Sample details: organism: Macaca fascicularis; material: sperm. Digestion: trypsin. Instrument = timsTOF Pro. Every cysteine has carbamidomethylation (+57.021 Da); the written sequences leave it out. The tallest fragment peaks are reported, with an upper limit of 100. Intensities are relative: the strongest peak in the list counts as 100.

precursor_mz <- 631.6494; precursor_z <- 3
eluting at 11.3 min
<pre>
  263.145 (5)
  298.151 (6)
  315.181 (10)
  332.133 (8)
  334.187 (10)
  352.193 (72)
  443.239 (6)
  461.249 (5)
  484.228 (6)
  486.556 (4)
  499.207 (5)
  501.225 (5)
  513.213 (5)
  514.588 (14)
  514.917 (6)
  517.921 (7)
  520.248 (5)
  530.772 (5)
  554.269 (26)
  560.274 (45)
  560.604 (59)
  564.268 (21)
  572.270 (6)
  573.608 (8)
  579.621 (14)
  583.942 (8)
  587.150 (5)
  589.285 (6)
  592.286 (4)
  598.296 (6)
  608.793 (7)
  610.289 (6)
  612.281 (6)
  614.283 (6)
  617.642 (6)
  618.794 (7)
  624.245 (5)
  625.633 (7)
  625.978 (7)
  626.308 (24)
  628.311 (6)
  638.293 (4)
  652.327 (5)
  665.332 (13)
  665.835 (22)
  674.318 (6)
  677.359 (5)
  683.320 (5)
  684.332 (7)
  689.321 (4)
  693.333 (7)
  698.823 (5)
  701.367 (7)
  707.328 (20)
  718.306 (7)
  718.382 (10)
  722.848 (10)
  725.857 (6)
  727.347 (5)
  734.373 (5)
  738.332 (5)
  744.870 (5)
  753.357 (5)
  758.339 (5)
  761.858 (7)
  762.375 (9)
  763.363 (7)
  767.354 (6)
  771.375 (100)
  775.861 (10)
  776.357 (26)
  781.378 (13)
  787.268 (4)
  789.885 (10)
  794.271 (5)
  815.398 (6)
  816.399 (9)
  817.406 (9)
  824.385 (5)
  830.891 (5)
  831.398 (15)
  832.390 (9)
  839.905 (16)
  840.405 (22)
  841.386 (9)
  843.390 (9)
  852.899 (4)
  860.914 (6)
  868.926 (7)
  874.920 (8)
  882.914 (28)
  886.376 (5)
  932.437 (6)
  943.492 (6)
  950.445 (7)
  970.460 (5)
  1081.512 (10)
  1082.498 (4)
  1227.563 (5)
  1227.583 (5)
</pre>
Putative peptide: no confident match
Observed mass: 1891.926 Da